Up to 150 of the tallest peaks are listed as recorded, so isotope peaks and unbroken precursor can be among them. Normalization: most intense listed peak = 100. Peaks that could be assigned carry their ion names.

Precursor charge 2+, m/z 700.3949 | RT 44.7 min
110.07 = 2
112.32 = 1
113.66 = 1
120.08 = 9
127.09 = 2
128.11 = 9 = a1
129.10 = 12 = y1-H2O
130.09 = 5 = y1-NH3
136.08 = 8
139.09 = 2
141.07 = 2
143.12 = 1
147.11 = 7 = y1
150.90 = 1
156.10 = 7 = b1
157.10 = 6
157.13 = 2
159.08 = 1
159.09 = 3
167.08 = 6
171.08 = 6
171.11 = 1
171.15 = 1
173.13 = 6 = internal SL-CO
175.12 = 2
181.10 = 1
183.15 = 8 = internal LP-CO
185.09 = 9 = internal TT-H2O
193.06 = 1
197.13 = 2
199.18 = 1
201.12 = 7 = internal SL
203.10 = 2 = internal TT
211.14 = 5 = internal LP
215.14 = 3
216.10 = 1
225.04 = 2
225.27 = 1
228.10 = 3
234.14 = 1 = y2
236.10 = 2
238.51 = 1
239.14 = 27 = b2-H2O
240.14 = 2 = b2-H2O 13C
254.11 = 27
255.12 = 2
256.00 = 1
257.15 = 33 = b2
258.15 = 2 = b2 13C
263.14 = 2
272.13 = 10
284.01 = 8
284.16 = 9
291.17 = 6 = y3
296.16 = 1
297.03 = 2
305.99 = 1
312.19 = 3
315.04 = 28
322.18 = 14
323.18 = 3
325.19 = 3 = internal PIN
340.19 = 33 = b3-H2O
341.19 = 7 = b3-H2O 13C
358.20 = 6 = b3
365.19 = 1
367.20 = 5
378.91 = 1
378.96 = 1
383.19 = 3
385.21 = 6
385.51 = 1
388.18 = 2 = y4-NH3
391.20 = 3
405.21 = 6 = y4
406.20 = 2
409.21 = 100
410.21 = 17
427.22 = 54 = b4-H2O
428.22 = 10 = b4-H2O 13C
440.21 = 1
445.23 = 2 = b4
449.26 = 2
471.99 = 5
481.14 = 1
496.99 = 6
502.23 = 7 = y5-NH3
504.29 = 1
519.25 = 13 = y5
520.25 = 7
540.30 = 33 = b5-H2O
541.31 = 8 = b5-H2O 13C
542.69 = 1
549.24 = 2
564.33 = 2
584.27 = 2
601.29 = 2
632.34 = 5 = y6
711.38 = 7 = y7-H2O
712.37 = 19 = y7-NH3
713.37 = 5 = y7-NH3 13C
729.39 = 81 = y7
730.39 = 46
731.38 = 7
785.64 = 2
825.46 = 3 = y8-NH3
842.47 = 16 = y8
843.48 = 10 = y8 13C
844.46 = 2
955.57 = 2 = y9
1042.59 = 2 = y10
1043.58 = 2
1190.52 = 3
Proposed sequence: [+42.0106]-ITTSLLPINNGSK
Probability correct: 99%
Chemical formula: C61H106N16O21 | Calculated mass: 1398.7718 Da | Cleavages seen: 12 of 12 | From protein: Sorting nexin-1 (SNX1, Q13596) | Stretches of unproven order: none

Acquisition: Source organism: Homo sapiens. Proteins were digested with trypsin. The fragmentation method was HCD.